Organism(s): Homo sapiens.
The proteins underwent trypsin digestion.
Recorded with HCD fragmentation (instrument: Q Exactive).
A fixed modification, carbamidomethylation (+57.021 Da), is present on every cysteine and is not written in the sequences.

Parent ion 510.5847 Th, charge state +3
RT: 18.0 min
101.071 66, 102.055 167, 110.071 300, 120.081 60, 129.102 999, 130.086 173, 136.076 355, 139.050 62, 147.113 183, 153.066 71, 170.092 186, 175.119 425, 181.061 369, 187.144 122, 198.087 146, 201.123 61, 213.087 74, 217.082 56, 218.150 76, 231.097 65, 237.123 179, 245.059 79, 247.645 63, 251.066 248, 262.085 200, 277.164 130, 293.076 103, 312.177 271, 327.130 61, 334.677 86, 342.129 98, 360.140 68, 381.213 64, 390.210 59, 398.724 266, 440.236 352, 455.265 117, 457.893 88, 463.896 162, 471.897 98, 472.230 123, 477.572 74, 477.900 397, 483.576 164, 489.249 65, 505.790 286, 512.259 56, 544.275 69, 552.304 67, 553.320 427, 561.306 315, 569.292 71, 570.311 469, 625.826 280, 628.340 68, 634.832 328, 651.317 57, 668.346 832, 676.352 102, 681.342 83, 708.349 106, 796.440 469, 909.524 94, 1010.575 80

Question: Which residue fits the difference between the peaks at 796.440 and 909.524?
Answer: With a residue mass of 113.084, leucine or isoleucine (L/I) matches the gap of 113.084.

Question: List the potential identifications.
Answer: NM[Oxidation]EQ[Deamidated]TIKDLQHR, high, 99%

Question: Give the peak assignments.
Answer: 101.07 is Q immonium; 102.06 is E immonium; 110.07 is H immonium; 175.12 is y1; 198.09 is b2-CH4SO; 213.09 is Q[Deamidated]T-H2O internal; 231.10 is Q[Deamidated]T internal; 245.06 is b2-NH3; 262.09 is b2; 277.16 is y4^2; 312.18 is y2; 327.13 is b3-CH4SO; 334.68 is y5^2; 342.13 is EQ[Deamidated]T-H2O internal; 360.14 is EQ[Deamidated]T internal; 390.21 is y6-NH3^2; 398.72 is y6^2; 440.24 is y3; 455.27 is y7^2; 489.25 is p-CH4SO^3; 505.79 is y8^2; 553.32 is y4; 561.31 is y9-H2O^2; 570.31 is y9^2; 625.83 is y10-H2O^2; 634.83 is y10^2; 651.32 is y5-NH3; 668.35 is y5; 676.35 is y11-CH4SO^2; 708.35 is y11^2; 796.44 is y6; 909.52 is y7; 1010.58 is y8

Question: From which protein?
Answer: Myosin-6 (MYH6, P13533), residues 1787 to 1798 (not unique: other genes encoding it, 1).